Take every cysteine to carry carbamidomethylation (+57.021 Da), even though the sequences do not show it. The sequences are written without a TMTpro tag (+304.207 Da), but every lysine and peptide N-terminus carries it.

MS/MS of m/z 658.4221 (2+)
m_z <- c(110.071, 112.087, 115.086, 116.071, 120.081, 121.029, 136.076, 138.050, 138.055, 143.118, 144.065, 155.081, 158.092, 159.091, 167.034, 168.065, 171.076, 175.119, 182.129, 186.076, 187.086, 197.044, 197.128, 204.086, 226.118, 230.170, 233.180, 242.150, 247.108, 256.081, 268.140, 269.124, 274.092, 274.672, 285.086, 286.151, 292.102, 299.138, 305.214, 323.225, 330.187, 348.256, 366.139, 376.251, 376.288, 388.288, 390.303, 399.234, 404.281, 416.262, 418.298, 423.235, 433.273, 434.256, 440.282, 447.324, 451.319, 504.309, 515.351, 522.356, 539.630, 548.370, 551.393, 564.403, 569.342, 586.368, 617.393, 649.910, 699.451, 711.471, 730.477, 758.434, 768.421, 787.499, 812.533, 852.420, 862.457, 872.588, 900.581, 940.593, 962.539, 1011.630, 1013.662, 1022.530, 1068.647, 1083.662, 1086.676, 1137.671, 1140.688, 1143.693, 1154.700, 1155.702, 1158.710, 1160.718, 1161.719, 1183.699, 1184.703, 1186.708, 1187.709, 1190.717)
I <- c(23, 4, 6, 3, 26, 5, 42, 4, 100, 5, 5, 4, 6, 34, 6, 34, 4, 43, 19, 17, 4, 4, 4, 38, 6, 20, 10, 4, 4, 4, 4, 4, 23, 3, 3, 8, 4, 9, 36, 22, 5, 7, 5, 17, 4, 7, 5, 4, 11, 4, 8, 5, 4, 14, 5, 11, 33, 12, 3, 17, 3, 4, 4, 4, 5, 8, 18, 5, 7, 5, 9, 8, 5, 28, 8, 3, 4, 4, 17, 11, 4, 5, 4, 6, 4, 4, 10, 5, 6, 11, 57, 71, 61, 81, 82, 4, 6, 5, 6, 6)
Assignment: AQLLGLIQR (0.99)
Mods: only the fixed ones
Chemical formula: C53[13C]7H107N15[15N]2O15
Calculated monoisotopic mass: 1314.8308 Da
Precursor mass error: -0.9 ppm
Share of listed intensity explained: 19%
Bond coverage: 8 of 8
Protein match: GTPase IMAP family member 4 (GIMAP4, Q9NUV9)
Position in protein: 203-211
Fragment annotation: 175.119 = y1, 305.214 = intact tag, 787.499 = b5, 617.393 = b3, 376.251 = b1, 900.581 = b6, 504.309 = b2, 940.593 = y8, 730.477 = b4, 586.368 = y5, 286.151 = y2-NH3, 812.533 = y7, 348.256 = a1, 699.451 = y6, 158.092 = y1-NH3, 569.342 = y5-NH3, 649.910 = precursor-NH3++, 112.087 = imm R-NH3, 872.588 = a6, 416.262 = y3, 1013.662 = b7, 399.234 = y3-NH3

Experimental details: Source species: Homo sapiens. Protease: trypsin. Instrument: Orbitrap Exploris 480; fragmentation: HCD.